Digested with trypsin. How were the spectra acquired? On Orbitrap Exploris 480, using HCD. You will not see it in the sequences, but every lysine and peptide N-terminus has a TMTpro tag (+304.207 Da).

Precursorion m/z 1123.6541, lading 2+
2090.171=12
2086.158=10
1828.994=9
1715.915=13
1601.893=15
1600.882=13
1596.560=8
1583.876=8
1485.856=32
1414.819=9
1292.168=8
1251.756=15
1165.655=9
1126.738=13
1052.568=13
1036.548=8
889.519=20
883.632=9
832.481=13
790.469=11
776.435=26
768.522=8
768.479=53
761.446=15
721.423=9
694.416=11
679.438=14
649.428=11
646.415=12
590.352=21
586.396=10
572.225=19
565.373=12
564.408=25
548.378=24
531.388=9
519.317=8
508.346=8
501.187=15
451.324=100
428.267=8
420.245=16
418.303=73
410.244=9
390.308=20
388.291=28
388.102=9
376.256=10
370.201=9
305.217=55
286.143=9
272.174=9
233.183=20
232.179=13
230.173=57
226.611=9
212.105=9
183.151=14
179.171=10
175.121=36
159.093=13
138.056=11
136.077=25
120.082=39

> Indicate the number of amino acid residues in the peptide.
Number of residues: 19.

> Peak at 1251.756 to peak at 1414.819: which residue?
The gap is 163.063, which matches tyrosine (Y), residue mass 163.063.

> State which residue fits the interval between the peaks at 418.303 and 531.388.
Gap 113.085: leucine or isoleucine (L/I), residue mass 113.084.

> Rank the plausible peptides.
LIDDAYGLVVDAVLGPGVR
Probability correct: 99%

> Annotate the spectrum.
[(136.077, "Y immonium"), (175.121, "y1"), (212.105, "internal GPG"), (286.143, "internal VDA"), (305.217, "whole tag"), (390.308, "a1"), (418.303, "b1"), (428.267, "y4"), (531.388, "b2"), (646.415, "b3"), (761.446, "b4"), (768.479, "y8"), (832.481, "b5"), (1052.568, "b7"), (1165.655, "b8"), (1251.756, "y13"), (1414.819, "y14"), (1485.856, "y15"), (1600.882, "y16"), (1601.893, "y16 isotope"), (1715.915, "y17"), (1828.994, "y18")]

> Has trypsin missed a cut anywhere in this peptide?
There are none.

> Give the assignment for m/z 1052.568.
That peak, m/z 1052.568, is b7: the first 7 residues (LIDDAYG), charge 1+.